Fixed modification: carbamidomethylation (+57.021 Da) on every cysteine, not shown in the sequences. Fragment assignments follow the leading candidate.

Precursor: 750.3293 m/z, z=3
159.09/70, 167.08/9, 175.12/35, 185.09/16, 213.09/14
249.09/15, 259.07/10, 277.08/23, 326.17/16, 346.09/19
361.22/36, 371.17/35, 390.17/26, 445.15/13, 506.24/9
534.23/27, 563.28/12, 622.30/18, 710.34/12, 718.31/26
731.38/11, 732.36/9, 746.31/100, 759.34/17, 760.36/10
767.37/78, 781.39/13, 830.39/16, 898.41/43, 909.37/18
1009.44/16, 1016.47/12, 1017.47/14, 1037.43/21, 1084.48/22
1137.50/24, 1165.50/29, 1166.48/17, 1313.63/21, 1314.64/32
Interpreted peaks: 175.12: y1, 361.22: y3, 563.28: y5, 710.34: y6, 767.37: y7, 898.41: y8, 1084.48: y9, 371.17: b3, 534.23: b4, 746.31: b6, 909.37: b7, 1037.43: b8, 1165.50: b9, 506.24: a4, 718.31: a6, 185.09: internal PD-CO, 213.09: internal PD, 159.09: Imm-W
Interpretation: (+42.01)-RGDYPDYQQWMGFSDSVR, fair, 80%
Neutral mass: 2247.966 Da

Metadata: The sample material stems from Mus musculus. Sample conditions: strain: C57BL/6J; material: retina; extract: global proteome (no glycan enrichment). Digestion enzyme: trypsin. Instrument = LTQ Orbitrap Velos; fragmentation = HCD.